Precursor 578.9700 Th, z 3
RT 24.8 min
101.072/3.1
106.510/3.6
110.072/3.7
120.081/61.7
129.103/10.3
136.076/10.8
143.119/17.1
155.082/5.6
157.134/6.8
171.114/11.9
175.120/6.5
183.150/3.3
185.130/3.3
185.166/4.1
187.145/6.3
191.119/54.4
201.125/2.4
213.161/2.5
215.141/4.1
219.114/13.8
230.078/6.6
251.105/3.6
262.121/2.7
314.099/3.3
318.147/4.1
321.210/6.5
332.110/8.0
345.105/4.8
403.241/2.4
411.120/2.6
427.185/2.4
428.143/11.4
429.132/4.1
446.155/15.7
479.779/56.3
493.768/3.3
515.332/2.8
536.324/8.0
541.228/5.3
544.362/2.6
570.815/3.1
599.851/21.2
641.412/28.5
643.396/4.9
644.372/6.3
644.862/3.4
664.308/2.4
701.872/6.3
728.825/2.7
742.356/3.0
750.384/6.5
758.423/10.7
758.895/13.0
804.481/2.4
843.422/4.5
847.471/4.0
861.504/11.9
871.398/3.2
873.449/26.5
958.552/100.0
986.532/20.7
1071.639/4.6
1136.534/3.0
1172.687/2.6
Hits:
  AFNDDTLPGYPQKLR, 99%
Error: +8.3 ppm; Explained intensity: 67%; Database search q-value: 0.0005; Protein: Uncharacterized protein (SAMN02745219_02174, A0A1M6I145); Position in protein: 218-232; Measured neutral mass: 1733.888 Da; Termini: one end was not made by the enzyme
Peaks accounted for: 101.07 imm. Q, 120.08 imm. F, 136.08 imm. Y, 155.08 int PG, 175.12 y1+, 187.15 int TL-CO, 191.12 a2+, 215.14 int TL, 219.11 b2+, 230.08 int ND, 262.12 int FN, 314.10 int DDT-H2O, 318.15 int PGY, 321.21 y5++, 332.11 int DDT, 345.11 int NDD, 446.16 int NDDT, 479.78 y8++, 536.32 y9++, 544.36 y4+, 641.41 y5+, 701.87 y12++, 750.38 y13-NH3++, 758.90 y13++, 804.48 y6+, 861.50 y7+, 958.55 y8+, 1071.64 y9+, 1172.69 y10+

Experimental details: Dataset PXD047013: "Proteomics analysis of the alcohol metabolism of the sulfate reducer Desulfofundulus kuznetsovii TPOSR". Source species: Desulfofundulus sp. TPOSR. Experimental condition: strain: TPOSR (DSM 110707); genome: GCF_011393055.1; material: cells; treatment: methanol (20 mM) as electron donor; time: mid-exponential phase. Digestion of the proteins employed trypsin. The fragmentation method was HCD, and the measurements were made on Orbitrap Exploris 480.